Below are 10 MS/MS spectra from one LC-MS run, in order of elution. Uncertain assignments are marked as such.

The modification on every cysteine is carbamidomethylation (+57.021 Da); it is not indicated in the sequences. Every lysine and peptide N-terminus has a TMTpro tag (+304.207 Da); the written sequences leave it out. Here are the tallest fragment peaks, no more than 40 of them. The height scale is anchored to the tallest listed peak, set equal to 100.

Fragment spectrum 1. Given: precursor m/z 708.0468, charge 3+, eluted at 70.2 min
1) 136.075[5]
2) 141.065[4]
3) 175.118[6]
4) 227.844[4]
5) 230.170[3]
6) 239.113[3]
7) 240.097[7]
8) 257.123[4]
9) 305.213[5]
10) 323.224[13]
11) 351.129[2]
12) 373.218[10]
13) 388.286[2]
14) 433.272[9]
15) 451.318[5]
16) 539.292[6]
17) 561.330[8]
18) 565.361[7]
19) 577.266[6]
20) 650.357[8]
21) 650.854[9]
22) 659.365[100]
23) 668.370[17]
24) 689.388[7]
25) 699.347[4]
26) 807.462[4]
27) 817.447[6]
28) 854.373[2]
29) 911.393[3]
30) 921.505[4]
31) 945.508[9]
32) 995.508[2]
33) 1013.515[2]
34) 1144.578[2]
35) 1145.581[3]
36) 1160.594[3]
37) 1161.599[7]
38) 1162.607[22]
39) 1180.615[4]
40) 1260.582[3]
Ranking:
#1 QQQQQQQNGGQNK	very strong, 99%
Explained peaks: y1 451.318, y2 565.361, y5 807.462, y6 921.505, b1 433.272, b2 561.330, b3 689.388, b4 817.447, b5 945.508, y8-NH3 1160.594, intact tag 305.213

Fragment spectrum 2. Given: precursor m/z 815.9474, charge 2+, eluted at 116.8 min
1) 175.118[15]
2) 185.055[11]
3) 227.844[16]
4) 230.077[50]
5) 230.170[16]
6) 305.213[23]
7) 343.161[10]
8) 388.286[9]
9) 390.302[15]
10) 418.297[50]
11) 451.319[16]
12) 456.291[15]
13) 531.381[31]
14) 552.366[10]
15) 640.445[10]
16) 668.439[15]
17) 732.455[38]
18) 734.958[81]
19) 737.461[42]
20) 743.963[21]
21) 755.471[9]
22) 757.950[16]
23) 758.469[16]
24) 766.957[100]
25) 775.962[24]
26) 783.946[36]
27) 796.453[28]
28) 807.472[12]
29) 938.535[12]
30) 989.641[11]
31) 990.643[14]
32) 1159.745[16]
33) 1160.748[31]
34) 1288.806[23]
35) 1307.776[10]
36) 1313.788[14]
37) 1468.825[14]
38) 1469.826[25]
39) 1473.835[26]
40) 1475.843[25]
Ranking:
#1 LLHS[Phospho]PM[Oxidation]TK	very strong, 99%
Explained peaks: y1 451.319, y2 552.366, y4 796.453, b1 418.297, b2 531.381, b3 668.439, y4-CH4SO 732.455, b4-H3PO4 737.461, a1 390.302, a3 640.445, precursor-H3PO4++ 766.957, precursor-CH4SO++ 783.946, intact tag 305.213

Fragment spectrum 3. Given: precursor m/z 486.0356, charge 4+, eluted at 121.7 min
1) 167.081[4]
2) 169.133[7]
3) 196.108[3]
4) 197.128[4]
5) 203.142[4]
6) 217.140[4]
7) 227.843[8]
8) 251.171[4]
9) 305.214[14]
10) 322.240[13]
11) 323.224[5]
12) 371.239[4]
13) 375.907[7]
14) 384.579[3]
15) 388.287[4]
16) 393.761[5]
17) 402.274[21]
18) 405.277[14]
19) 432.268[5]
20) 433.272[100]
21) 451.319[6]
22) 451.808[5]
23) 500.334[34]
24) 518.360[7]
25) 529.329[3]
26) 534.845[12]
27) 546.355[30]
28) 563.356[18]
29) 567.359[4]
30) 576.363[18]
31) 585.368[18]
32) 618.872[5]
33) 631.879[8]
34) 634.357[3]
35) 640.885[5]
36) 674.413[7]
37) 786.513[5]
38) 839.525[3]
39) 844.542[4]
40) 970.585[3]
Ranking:
#1 QIQTS[Phospho]PVPVRK	very strong, 98%
Explained peaks: y1 451.319, y2+++ 203.142, y4++ 402.274, y5++ 451.808, y6++ 500.334, y8++ 634.357, b1 433.272, b2 546.355, b3 674.413, y4-NH3 786.513, y4-NH3++ 393.761, y7-H3PO4++ 534.845, y8-H3PO4++ 585.368, b2-NH3 529.329, a1 405.277, a2 518.360, internal PV-CO 169.133, internal PV 197.128, intact tag 305.214

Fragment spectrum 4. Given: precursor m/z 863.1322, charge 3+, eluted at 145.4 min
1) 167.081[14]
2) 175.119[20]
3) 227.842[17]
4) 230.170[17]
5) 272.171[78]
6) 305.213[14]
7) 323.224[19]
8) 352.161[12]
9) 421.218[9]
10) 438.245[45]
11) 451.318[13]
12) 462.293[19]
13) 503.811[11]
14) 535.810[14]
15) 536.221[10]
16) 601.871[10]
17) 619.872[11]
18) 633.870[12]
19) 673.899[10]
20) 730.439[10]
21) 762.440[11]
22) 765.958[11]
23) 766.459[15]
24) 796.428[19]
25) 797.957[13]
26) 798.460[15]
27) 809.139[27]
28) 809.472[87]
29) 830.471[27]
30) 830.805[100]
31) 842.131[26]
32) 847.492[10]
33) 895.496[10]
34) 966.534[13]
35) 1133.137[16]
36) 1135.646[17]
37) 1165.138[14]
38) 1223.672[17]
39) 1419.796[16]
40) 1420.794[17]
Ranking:
#1 KGEM[Oxidation]PVSGLAVGSTLPS[Phospho]PR	very strong, 99%
Explained peaks: y1 175.119, y2 272.171, y4 536.221, b3++ 462.293, b4++ 535.810, b6++ 633.870, b9++ 762.440, b10++ 797.957, b11++ 847.492, y4-H3PO4 438.245, y8-H3PO4 796.428, y9-H3PO4 895.496, y10-H3PO4 966.534, y13-H3PO4 1223.672, y15-H3PO4 1419.796, precursor-H3PO4+++ 830.471, intact tag 305.213, b10++ 13C 798.460, y15-H3PO4 13C 1420.794

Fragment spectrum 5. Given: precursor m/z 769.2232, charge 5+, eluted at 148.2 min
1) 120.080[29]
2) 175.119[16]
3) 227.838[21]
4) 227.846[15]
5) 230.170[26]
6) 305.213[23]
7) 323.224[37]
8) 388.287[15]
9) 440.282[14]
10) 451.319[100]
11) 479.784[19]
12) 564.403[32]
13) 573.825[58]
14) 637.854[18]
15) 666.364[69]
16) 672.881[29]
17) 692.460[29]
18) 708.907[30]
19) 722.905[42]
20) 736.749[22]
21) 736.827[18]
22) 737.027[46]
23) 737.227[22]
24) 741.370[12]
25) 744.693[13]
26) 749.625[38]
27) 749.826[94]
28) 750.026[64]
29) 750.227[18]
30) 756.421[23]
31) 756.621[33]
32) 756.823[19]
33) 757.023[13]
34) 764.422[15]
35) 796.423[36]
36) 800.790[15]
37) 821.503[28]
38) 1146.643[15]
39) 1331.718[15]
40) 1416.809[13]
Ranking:
#1 TREQLVDQGIM[Oxidation]PPLKS[Phospho]PAAFHEQIK	strong, 90%
Explained peaks: y1 451.319, y2 564.403, y3 692.460, y4 821.503, y5++ 479.784, y9++ 672.881, b7 1146.643, b7++ 573.825, b8++ 637.854, b9 1331.718, b9++ 666.364, b10++ 722.905, b11++ 796.423, precursor-H3PO4^5 749.625, precursor-CH4SO^5 756.421, immonium F 120.080, intact tag 305.213, precursor-H3PO4^5 13C 749.826, precursor-H3PO4^5 13C2 750.026, precursor-H3PO4^5 13C3 750.227, precursor-CH4SO^5 13C 756.621, precursor-CH4SO^5 13C2 756.823, precursor-CH4SO^5 13C3 757.023

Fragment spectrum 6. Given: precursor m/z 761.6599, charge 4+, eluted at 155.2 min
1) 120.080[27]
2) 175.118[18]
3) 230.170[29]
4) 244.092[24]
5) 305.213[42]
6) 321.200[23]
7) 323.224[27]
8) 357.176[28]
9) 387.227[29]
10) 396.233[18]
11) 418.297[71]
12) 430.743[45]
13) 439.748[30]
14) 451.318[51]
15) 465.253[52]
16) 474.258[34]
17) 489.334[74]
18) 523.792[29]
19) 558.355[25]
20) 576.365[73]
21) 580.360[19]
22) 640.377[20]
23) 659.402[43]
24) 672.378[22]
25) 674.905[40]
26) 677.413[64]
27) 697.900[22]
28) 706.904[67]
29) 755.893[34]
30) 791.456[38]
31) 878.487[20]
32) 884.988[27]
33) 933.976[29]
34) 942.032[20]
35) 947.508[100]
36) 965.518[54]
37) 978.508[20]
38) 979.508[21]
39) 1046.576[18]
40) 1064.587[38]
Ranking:
#1 LASTNSSVLGADLPS[Phospho]SM[Oxidation]KEK	weak, 50%
#2 LASTNSSVLGADLPSS[Phospho]M[Oxidation]KEK	weak, 45%
These differ only in where the modification sits.
Explained peaks (best match): y1 451.318, y2 580.360, y7++ 755.893, y11++ 933.976, b1 418.297, b2 489.334, b3 576.365, b4 677.413, b5 791.456, b6 878.487, b7 965.518, b8 1064.587, y7-H3PO4++ 706.904, y11-H3PO4++ 884.988, b3-H2O 558.355, b4-H2O 659.402, b7-H2O 947.508, b8-H2O 1046.576, internal GAD 244.092, internal LGAD 357.176, intact tag 305.213

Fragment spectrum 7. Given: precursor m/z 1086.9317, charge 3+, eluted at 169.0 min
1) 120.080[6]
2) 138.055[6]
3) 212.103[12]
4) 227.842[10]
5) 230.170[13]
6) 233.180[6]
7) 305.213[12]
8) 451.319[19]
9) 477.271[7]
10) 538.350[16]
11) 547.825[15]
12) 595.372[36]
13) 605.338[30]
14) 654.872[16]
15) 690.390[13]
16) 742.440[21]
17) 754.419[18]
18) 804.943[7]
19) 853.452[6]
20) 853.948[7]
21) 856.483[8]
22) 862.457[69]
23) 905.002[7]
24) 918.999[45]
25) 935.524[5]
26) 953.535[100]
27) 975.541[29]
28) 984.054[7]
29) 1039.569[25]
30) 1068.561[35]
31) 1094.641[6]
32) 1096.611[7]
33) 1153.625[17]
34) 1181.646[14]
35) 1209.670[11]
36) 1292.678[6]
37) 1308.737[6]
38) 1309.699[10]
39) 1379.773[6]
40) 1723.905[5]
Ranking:
#1 NQKDDVAQTDLLQIDPNFGSK	very strong, 99%
Explained peaks: y1 451.319, y2 538.350, y3 595.372, y4 742.440, y5 856.483, y6 953.535, y6++ 477.271, y7 1068.561, y8 1181.646, y9 1309.699, b4 1094.641, b4++ 547.825, b5 1209.670, b5++ 605.338, b6 1308.737, b6++ 654.872, b7 1379.773, b7++ 690.390, b8++ 754.419, b9++ 804.943, b10 1723.905, b10++ 862.457, b11++ 918.999, b12++ 975.541, b13++ 1039.569, b15++ 1153.625, y6-H2O 935.524, y9-NH3 1292.678, b10-H2O++ 853.452, b10-NH3++ 853.948, internal PN 212.103, immonium F 120.080, intact tag 305.213

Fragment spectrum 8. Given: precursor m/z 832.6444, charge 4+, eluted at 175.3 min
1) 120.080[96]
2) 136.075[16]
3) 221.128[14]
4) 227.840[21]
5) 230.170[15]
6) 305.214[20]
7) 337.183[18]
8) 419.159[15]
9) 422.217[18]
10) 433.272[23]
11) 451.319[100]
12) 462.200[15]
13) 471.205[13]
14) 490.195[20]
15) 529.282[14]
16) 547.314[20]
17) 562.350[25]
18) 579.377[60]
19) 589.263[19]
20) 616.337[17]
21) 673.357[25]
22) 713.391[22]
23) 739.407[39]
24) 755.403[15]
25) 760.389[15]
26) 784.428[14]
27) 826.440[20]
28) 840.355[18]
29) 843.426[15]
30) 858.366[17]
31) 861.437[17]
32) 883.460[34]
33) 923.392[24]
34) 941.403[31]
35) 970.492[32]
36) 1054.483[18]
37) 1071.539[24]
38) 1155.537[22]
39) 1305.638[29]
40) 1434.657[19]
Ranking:
#1 QNS[Phospho]GSTLTFNPSSM[Oxidation]AVSFTSGSCQK	very strong, 99%
Explained peaks: y1 451.319, y2 579.377, y3 739.407, y4 826.440, y5 883.460, y6 970.492, y7 1071.539, y9 1305.638, b1 433.272, b2 547.314, b5 858.366, b10 1434.657, y2-NH3 562.350, b3-H3PO4 616.337, b4-H3PO4 673.357, b5-H3PO4 760.389, b5-H2O 840.355, b6-H3PO4 861.437, b6-H2O 941.403, b7-H2O 1054.483, b8-H2O 1155.537, internal PSSM[Oxidation] 419.159, internal PSSM[Oxidation]A 490.195, internal PSSM[Oxidation]AV 589.263, immonium F 120.080, intact tag 305.214

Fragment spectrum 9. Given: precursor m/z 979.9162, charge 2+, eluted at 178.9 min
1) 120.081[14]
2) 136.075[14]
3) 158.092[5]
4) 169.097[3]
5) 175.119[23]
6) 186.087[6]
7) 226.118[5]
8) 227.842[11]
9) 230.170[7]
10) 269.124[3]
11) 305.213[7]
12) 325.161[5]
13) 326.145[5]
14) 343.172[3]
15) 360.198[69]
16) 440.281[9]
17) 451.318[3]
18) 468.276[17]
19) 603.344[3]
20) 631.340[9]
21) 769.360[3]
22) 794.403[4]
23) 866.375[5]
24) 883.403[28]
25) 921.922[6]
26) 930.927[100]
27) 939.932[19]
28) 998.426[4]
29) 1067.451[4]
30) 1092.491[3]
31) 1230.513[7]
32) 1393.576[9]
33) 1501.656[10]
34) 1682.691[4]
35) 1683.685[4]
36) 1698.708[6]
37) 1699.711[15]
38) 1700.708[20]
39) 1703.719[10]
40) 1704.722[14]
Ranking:
#1 YYYS[Phospho]DNFFDGQR	very strong, 99%
Explained peaks: y1 175.119, y3 360.198, y6 769.360, y7 883.403, y8 998.426, b1 468.276, b2 631.340, b3 794.403, y1-NH3 158.092, y3-NH3 343.172, y7-NH3 866.375, y9-H3PO4 1067.451, y10-H3PO4 1230.513, y11-H3PO4 1393.576, b6-H3PO4 1092.491, b9-H3PO4 1501.656, a1 440.281, a2 603.344, precursor-H3PO4++ 930.927, internal GQ 186.087, immonium F 120.081, immonium Y 136.075, intact tag 305.213

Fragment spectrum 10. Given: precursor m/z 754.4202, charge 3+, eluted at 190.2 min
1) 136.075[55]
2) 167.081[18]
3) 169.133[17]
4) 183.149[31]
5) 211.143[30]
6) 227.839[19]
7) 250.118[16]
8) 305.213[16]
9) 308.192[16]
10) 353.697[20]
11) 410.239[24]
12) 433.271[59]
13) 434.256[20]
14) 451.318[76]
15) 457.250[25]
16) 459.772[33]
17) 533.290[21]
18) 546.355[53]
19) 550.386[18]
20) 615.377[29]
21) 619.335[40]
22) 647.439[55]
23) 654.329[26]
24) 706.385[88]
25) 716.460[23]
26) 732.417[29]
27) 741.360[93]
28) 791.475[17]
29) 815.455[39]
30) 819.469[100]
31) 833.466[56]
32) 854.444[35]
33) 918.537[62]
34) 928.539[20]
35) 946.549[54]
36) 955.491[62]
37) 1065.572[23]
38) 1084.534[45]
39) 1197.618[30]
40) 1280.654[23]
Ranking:
#1 EQGLTLPLYQS[Phospho]PVK	very strong, 99%
Explained peaks: y1 451.318, y2 550.386, y3 647.439, b1 434.256, b3 619.335, b4 732.417, b5 833.466, b6 946.549, y4-H3PO4 716.460, y9-NH3++ 706.385, b5-H2O 815.455, b6-H2O 928.539, immonium Y 136.075, intact tag 305.213

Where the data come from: Sample source (organism): Homo sapiens. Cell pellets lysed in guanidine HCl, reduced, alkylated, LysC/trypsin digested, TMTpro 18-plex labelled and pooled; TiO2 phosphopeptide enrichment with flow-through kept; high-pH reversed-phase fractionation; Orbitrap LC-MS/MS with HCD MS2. Conditions of this sample: method: TMTpro 18-plex, Orbitrap HCD MS2. Peptides were generated by digestion with trypsin. Fragment ions were generated by HCD.